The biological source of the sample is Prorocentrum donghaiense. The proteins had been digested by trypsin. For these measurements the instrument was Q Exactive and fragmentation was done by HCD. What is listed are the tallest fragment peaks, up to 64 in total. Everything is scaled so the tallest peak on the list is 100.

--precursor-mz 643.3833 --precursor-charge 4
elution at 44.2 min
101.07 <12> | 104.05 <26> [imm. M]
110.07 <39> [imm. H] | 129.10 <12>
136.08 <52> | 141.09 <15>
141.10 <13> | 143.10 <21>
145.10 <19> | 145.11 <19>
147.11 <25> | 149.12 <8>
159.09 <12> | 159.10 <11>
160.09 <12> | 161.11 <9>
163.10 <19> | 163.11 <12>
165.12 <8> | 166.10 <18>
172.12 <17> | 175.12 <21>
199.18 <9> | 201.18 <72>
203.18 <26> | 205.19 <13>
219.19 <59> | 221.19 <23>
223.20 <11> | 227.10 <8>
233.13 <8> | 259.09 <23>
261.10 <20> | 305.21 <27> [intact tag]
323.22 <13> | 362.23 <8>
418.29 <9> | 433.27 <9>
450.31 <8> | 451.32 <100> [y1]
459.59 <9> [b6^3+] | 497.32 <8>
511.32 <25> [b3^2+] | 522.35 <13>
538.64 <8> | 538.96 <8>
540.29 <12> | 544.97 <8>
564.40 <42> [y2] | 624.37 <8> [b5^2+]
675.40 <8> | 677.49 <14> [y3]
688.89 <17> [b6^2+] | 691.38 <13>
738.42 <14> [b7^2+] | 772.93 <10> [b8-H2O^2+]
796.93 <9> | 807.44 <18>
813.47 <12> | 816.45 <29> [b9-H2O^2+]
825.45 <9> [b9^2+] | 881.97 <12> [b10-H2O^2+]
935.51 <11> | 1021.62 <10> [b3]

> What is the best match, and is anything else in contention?
(+304.21)-K(+304.21)FHPEEVSSMILLK(+304.21)
Posterior probability: 99%

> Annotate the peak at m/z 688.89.
m/z: 688.89 | Ion: b6^2+ | Description: the first 6 residues (KFHPEE), charge 2+

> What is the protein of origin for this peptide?
Heat shock protein 70 (PCOR1329_LOCUS26384, A0ABN9S5Q2, Prorocentrum cordatum), residues 149 to 162 (other genes whose proteins hold it: 3).

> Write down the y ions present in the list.
y1, y2 and y3.

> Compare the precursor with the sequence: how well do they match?
The m/z calculates to 643.3840, so the error is -1.1 ppm.